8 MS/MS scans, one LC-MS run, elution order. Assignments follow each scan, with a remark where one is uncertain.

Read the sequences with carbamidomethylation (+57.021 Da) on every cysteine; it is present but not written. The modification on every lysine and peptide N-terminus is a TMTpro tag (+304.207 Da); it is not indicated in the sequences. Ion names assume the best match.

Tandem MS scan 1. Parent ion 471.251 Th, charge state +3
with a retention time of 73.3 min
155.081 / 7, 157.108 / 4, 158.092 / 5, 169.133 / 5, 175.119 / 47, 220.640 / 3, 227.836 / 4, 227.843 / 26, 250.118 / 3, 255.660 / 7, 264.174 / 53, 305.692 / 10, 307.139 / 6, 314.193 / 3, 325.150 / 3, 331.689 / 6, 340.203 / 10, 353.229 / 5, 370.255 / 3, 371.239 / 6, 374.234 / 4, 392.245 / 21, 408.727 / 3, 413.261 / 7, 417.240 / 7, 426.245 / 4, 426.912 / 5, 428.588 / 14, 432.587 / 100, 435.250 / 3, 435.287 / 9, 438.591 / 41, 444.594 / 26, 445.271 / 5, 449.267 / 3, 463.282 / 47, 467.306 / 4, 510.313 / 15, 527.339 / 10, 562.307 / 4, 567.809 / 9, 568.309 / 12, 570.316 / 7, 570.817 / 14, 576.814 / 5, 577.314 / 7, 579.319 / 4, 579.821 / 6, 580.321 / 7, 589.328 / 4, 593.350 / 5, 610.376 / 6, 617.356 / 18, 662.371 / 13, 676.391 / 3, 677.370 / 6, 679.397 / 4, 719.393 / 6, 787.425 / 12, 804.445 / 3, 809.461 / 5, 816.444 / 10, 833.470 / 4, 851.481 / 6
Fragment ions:
* 175.119 = y1 +R
* 527.339 = y4 +PVR
* 264.174 = y4++
* 392.245 = b1 +S
* 463.282 = b2 +A
* 617.356 = b4 +PG
* 157.108 = y1-H2O
* 158.092 = y1-NH3
* 314.193 = y2-NH3
* 413.261 = y3-NH3
* 510.313 = y4-NH3
* 255.660 = y4-NH3++
* 610.376 = y5-H3PO4
* 305.692 = y5-H3PO4++
* 851.481 = y8-H3PO4
* 426.245 = y8-H3PO4++
* 445.271 = b2-H2O
* 787.425 = b6-H3PO4
* 435.287 = a2
* 438.591 = precursor-H3PO4+++
* 155.081 = int(PG)
* 353.229 = int(PVR)
Putative peptide: SAPGST[+79.9663]PVRR (95%)
Theoretical neutral mass: 1410.7305 Da | Protein: DNA polymerase epsilon catalytic subunit A (POLE, Q07864)

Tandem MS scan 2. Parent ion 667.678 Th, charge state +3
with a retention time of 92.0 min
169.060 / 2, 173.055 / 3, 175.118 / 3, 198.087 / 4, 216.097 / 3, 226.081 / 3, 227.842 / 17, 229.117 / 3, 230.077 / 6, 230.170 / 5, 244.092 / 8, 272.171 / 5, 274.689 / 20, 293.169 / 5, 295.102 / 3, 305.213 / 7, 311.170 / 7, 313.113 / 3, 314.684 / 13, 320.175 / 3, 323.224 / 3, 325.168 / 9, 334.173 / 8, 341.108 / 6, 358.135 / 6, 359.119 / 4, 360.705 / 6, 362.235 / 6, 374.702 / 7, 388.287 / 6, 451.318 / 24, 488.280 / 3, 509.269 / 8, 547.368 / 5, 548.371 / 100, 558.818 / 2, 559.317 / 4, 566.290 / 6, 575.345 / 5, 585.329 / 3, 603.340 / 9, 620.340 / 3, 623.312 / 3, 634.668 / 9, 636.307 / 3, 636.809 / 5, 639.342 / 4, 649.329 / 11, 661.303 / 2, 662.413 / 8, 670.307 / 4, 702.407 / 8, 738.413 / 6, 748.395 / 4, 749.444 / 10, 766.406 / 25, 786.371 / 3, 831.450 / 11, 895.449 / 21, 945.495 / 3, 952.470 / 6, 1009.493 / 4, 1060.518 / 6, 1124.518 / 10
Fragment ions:
* 451.318 = y1 +K
* 548.371 = y2 +P
* 274.689 = y2++
* 662.413 = y3 +N
* 749.444 = y4 +S
* 362.235 = b1 +G
* 509.269 = b2 +M[+15.9949]
* 566.290 = b3 +G
* 766.406 = b5 +TV
* 895.449 = b6 +E
* 952.470 = b7 +G
* 1009.493 = b8 +G
* 1124.518 = b9 +D
* 603.340 = b4-CH4SO
* 649.329 = b4-H2O
* 702.407 = b5-CH4SO
* 748.395 = b5-H2O
* 831.450 = b6-CH4SO
* 945.495 = b8-CH4SO
* 1060.518 = b9-CH4SO
* 738.413 = a5
* 173.055 = int(GD)
* 198.087 = int(QS-H2O)
* 216.097 = int(QS)
* 229.117 = int(VE)
* 230.077 = int(GGD)
* 244.092 = int(DQ)
* 358.135 = int(GGDQ)
* 359.119 = int(EGGD)
* 305.213 = cleaved tag
Putative peptide: GM[+15.9949]GTVEGGDQSNPK (99%)
Theoretical neutral mass: 2000.0130 Da | Protein: Treacle protein (TCOF1, Q13428)

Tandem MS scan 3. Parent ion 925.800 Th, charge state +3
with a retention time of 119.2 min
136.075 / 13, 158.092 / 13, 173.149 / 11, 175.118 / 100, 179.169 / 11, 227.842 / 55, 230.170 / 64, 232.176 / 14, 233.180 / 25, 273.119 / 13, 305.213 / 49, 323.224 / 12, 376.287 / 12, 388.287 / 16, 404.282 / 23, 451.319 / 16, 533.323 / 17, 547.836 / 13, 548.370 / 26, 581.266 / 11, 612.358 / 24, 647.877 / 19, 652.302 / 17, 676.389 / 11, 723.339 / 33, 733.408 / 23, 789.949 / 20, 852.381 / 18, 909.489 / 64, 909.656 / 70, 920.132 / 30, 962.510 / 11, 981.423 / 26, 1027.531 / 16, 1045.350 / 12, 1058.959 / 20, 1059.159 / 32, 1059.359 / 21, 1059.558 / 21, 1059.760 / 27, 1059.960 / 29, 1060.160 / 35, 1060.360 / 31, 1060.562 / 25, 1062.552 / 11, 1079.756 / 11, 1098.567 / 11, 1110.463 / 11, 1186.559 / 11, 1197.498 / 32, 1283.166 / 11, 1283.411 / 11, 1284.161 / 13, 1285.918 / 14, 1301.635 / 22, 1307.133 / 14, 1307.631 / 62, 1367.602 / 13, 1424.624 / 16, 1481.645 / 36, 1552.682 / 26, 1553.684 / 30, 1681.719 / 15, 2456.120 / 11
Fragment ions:
* 175.118 = y1 +R
* 581.266 = y4 +QYD
* 652.302 = y5 +A
* 723.339 = y6 +A
* 852.381 = y7 +E
* 981.423 = y8 +E
* 1110.463 = y9 +E
* 1197.498 = y10 +S
* 1367.602 = y12 +GI
* 1424.624 = y13 +G
* 1481.645 = y14 +G
* 1552.682 = y15 +A
* 1681.719 = y16 +E
* 1186.559 = y19++ +EKE
* 404.282 = b1 +V
* 533.323 = b2 +E
* 547.836 = b4++ +KE
* 612.358 = b5++ +E
* 647.877 = b6++ +A
* 676.389 = b7++ +G
* 733.408 = b9++ +GG
* 789.949 = b10++ +I
* 962.510 = b13++ +SEE
* 1062.552 = b15++ +EA
* 158.092 = y1-NH3
* 273.119 = y2-NH3
* 376.287 = a1
* 920.132 = precursor-NH3+++
* 136.075 = imm. Y
* 305.213 = cleaved tag
* 1553.684 = y15 iso1
Putative peptide: VEKEEAGGGISEEEAAQYDR (99%)
Theoretical neutral mass: 2774.3856 Da | Protein: SUMO-activating enzyme subunit 1 (SAE1, Q9UBE0)

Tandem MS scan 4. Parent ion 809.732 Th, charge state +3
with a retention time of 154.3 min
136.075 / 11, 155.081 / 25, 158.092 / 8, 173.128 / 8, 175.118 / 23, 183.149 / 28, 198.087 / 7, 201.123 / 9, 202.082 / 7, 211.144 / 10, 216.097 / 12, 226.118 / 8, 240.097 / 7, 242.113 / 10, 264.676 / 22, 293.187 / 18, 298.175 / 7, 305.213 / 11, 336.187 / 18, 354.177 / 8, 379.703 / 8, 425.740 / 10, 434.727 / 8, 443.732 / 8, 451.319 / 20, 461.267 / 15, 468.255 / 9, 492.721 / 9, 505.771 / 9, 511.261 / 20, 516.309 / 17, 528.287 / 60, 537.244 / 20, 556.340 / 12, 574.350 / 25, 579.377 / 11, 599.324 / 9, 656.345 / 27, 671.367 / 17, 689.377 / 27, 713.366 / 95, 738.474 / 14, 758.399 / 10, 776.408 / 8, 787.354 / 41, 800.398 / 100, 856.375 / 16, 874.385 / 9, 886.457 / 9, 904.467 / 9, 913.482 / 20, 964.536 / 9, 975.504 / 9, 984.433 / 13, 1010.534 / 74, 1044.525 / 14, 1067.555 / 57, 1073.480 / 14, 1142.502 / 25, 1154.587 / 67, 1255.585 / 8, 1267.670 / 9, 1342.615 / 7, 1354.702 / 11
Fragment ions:
* 175.118 = y1 +R
* 528.287 = y6
* 599.324 = y7 +A
* 656.345 = y8 +G
* 713.366 = y9 +G
* 800.398 = y10 +S
* 913.482 = y11 +L
* 1010.534 = y12 +P
* 505.771 = y12++
* 1067.555 = y13 +G
* 1154.587 = y14 +S
* 1267.670 = y15 +L
* 1354.702 = y16 +S
* 787.354 = b4
* 874.385 = b5 +S
* 1073.480 = b7 +QA
* 158.092 = y1-NH3
* 511.261 = y6-NH3
* 461.267 = b2-H3PO4
* 574.350 = b3-H3PO4
* 689.377 = b4-H3PO4
* 776.408 = b5-H3PO4
* 856.375 = b5-H2O
* 904.467 = b6-H3PO4
* 984.433 = b6-H2O
* 975.504 = b7-H3PO4
* 1142.502 = b8-H2O
* 1255.585 = b9-H2O
* 1342.615 = b10-H2O
* 155.081 = int(GP)
* 173.128 = int(SL-CO)
* 183.149 = int(PL-CO)
* 198.087 = int(SQ-H2O)
* 201.123 = int(SL)
* 202.082 = int(SGG)
* 211.144 = int(PL)
* 216.097 = int(SQ)
* 226.118 = int(GAP)
* 242.113 = int(SGP)
* 298.175 = int(PLS)
* 354.177 = int(PGAGA)
* 305.213 = cleaved tag
Putative peptide: SS[+79.9663]IDSQASLSGPLSGGAPGAGAR (65%); alternatively S[+79.9663]SIDSQASLSGPLSGGAPGAGAR (30%)
Protein: Coiled-coil domain-containing protein 85C (CCDC85C, A6NKD9)

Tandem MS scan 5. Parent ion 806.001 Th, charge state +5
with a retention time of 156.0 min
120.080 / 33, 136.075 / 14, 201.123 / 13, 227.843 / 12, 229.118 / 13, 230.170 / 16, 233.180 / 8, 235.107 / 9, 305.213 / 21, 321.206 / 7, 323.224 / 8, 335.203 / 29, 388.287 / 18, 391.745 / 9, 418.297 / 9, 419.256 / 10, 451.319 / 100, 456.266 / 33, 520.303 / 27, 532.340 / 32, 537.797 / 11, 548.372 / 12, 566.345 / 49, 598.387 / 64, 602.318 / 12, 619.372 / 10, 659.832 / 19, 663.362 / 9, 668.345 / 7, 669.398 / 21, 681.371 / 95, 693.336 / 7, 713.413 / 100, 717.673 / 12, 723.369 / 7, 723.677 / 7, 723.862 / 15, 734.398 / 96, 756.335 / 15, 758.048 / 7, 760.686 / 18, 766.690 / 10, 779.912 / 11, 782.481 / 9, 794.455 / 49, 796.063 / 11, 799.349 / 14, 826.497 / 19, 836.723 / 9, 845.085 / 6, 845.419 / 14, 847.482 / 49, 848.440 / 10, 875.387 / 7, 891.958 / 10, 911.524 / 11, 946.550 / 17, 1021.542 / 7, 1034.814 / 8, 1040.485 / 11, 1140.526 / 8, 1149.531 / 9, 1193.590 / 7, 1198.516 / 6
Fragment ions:
* 451.319 = y1 +K
* 566.345 = y2 +D
* 681.371 = y3 +D
* 794.455 = y4 +L
* 418.297 = b1 +I
* 532.340 = b2 +N
* 669.398 = b3 +H
* 335.203 = b3++
* 782.481 = b4 +L
* 391.745 = b4++
* 911.524 = b5 +E
* 456.266 = b5++
* 537.797 = b6++ +Y
* 602.318 = b7++ +E
* 659.832 = b8++ +D
* 723.862 = b9++ +Q
* 1021.542 = b11++ +YK
* 758.048 = b13+++ +DD
* 1193.590 = b14++ +N
* 796.063 = b14+++
* 845.085 = b15+++ +F
* 1040.485 = b22+++
* 663.362 = y3-H2O
* 946.550 = y6-H2O
* 201.123 = int(LD-CO)
* 229.118 = int(LD)
* 120.080 = imm. F
* 136.075 = imm. Y
* 305.213 = cleaved tag
* 845.419 = b15+++ iso1
Putative peptide: INHLEYEDQYKDDNFGEGNDGGILDDK (99%)
Theoretical neutral mass: 4024.9748 Da | Protein: Double-strand-break repair protein rad21 homolog (RAD21, O60216)

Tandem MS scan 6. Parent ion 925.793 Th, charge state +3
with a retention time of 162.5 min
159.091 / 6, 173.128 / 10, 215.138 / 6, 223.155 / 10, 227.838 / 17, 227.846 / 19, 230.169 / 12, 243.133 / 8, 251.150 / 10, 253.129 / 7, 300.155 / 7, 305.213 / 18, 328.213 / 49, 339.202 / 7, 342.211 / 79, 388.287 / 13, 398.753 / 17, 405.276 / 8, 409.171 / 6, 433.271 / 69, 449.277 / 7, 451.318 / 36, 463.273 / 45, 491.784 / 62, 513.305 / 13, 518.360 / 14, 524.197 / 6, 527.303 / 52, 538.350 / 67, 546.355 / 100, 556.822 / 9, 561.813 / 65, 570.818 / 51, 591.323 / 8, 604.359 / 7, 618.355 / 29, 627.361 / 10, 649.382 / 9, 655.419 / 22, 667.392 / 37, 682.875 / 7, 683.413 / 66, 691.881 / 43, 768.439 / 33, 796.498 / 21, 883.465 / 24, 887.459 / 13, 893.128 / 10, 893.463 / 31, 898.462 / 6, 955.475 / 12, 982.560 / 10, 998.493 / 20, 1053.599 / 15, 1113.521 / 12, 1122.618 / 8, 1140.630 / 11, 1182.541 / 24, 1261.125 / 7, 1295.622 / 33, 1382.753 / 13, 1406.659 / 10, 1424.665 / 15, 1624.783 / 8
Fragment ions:
* 451.318 = y1 +K
* 538.350 = y2 +S
* 667.392 = y3 +E
* 768.439 = y4 +T
* 883.465 = y5 +D
* 998.493 = y6 +D
* 1113.521 = y7 +D
* 433.271 = b1 +Q
* 546.355 = b2 +L
* 683.413 = b3 +H
* 342.211 = b3++
* 796.498 = b4 +L
* 398.753 = b4++
* 463.273 = b5++ +E
* 982.560 = b6 +G
* 491.784 = b6++
* 1053.599 = b7 +A
* 527.303 = b7++
* 1140.630 = b8 +S
* 570.818 = b8++
* 627.361 = b9++ +L
* 1382.753 = b10 +E
* 691.881 = b10++
* 649.382 = y3-H2O
* 1182.541 = y8-H3PO4
* 1295.622 = y9-H3PO4
* 1424.665 = y10-H3PO4
* 1624.783 = y12-H3PO4
* 1122.618 = b8-H2O
* 561.813 = b8-H2O++
* 618.355 = b9-H2O++
* 682.875 = b10-H2O++
* 955.475 = b15-H3PO4++
* 405.276 = a1
* 518.360 = a2
* 655.419 = a3
* 893.128 = precursor-H3PO4+++
* 215.138 = int(LE-CO)
* 223.155 = int(LH-CO)
* 243.133 = int(LE)
* 251.150 = int(LH)
* 300.155 = int(LEG)
* 305.213 = cleaved tag
Putative peptide: QLHLEGASLELS[+79.9663]DDDTESK (99%)
Theoretical neutral mass: 2774.3508 Da | Protein: Myosin-10 (MYH10, P35580)

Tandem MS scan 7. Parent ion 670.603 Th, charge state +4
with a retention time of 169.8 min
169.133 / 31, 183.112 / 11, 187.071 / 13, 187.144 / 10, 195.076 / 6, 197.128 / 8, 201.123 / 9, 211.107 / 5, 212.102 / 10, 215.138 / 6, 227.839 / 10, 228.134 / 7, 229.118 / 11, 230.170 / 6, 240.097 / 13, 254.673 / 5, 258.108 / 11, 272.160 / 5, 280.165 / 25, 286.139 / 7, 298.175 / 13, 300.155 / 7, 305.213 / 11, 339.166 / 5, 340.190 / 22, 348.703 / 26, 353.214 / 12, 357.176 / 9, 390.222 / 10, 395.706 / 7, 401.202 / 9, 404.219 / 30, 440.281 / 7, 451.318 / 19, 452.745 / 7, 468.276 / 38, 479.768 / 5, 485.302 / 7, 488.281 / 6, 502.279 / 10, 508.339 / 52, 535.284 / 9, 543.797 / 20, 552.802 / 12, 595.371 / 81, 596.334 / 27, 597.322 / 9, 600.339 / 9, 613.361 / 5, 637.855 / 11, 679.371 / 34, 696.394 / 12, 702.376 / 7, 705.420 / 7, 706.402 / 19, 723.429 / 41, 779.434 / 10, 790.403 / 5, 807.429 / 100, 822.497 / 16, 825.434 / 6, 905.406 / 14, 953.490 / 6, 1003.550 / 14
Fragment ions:
* 451.318 = y1 +K
* 508.339 = y2 +G
* 254.673 = y2++
* 595.371 = y3 +S
* 723.429 = y4 +Q
* 822.497 = y5 +V
* 468.276 = b1 +Y
* 596.334 = b2 +Q
* 905.406 = b4 +T[+79.9663]Q
* 705.420 = y4-H2O
* 706.402 = y4-NH3
* 353.214 = y4-H2O++
* 679.371 = b3-H3PO4
* 807.429 = b4-H3PO4
* 1003.550 = b6-H3PO4
* 440.281 = a1
* 169.133 = int(PV-CO)
* 183.112 = int(VT-H2O)
* 187.071 = int(GE)
* 187.144 = int(TL-CO)
* 197.128 = int(PV)
* 201.123 = int(VT)
* 211.107 = int(EV-H2O)
* 215.138 = int(TL)
* 228.134 = int(QV)
* 229.118 = int(EV)
* 240.097 = int(EQ-H2O)
* 258.108 = int(EQ)
* 272.160 = int(TLG)
* 280.165 = int(PVT-H2O)
* 286.139 = int(GEV)
* 298.175 = int(PVT)
* 300.155 = int(LGE)
* 339.166 = int(VEQ-H2O)
* 357.176 = int(VEQ)
* 401.202 = int(TLGE)
* 597.322 = int(PVTLGE)
* 305.213 = cleaved tag
Putative peptide: YQT[+79.9663]QPVTLGEVEQVQSGK (99%)
Theoretical neutral mass: 2678.3814 Da | Protein: Supervillin (SVIL, O95425)

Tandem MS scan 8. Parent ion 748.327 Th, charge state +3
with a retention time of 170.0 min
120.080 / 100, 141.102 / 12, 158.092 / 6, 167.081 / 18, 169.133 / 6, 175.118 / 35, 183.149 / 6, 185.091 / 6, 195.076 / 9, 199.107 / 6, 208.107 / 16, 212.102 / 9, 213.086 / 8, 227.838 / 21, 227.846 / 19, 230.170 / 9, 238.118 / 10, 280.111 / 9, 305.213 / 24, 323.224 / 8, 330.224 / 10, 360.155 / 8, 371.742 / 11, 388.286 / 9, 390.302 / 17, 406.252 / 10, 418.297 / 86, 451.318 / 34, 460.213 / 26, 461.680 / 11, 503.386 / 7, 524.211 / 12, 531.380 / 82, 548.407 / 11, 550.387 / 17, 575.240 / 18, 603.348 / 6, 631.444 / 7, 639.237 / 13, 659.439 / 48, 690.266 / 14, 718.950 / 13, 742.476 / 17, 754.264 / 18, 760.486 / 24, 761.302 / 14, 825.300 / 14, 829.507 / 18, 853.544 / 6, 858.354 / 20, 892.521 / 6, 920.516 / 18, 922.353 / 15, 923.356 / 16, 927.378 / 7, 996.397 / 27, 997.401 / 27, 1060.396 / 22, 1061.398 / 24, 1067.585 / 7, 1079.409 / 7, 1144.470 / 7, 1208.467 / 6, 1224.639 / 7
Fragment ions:
* 175.118 = y1 +R
* 524.211 = y4 +SM[+15.9949]D
* 639.237 = y5 +D
* 754.264 = y6 +D
* 825.300 = y7 +A
* 922.353 = y8 +P
* 461.680 = y8++
* 418.297 = b1 +L
* 531.380 = b2 +L
* 659.439 = b3 +Q
* 760.486 = b4 +T
* 920.516 = b5 +C
* 1067.585 = b6 +F
* 158.092 = y1-NH3
* 460.213 = y4-CH4SO
* 575.240 = y5-CH4SO
* 690.266 = y6-CH4SO
* 761.302 = y7-CH4SO
* 858.354 = y8-CH4SO
* 742.476 = b4-H2O
* 390.302 = a1
* 503.386 = a2
* 631.444 = a3
* 892.521 = a5
* 120.080 = imm. F
* 305.213 = cleaved tag
* 923.356 = y8 iso1
Putative peptide: LLQTCFSS[+79.9663]PADDSM[+15.9949]DR (85%); alternatively LLQTCFS[+79.9663]SPADDSM[+15.9949]DR (15%)
Theoretical neutral mass: 2241.9608 Da | Protein: Hsp70-binding protein 1 (HSPBP1, Q9NZL4)

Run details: Sample organism: Homo sapiens. The study identifies TBK1 phosphorylation targets linked to ALS/FTD by comparing isogenic induced pluripotent stem cell lines with different TBK1 genotypes, both as proliferating stem cells and as induced excitatory neurons. Samples were multiplexed with TMTpro 18-plex labels and analysed by phosphoproteomics normalised to protein abundance. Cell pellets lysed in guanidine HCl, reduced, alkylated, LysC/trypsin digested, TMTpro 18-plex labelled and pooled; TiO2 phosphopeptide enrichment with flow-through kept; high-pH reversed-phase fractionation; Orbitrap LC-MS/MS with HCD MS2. Proteolysis: trypsin. MS/MS fragmentation: HCD.